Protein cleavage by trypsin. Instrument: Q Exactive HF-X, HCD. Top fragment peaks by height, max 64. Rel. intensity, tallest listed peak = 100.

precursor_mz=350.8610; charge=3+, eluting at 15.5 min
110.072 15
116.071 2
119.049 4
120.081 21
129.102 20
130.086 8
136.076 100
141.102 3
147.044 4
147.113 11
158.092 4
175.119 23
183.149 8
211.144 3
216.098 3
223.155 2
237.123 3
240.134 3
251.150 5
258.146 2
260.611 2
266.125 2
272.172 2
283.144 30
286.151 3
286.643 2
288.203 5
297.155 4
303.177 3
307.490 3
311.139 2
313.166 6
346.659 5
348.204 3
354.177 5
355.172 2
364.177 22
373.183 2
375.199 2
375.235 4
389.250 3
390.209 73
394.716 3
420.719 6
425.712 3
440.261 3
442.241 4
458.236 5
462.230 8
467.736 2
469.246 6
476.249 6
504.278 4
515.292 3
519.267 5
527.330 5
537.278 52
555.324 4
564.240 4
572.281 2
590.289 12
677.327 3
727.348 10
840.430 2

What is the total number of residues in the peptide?
9 residues.

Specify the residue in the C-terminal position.
Arginine, R.

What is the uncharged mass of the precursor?
The neutral mass is 1049.561 Da, from (m/z − 1.00728) × 3.

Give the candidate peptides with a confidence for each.
LPLHQSAER, probability 99%

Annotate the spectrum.
175.119 y1+, 364.177 y6++, 110.072 imm H, 590.289 y5+, 727.348 y6+, 183.149 a2+, 462.230 y4+, 420.719 y7++, 469.246 y8++, 313.166 y8+++, 158.092 y1-NH3+, 286.151 y2-H2O+, 211.144 b2+, 348.204 PLH internal, 355.172 y6-H2O++, 840.430 y7+, 572.281 y5-H2O+, 375.199 y3+, 286.643 y5-H2O++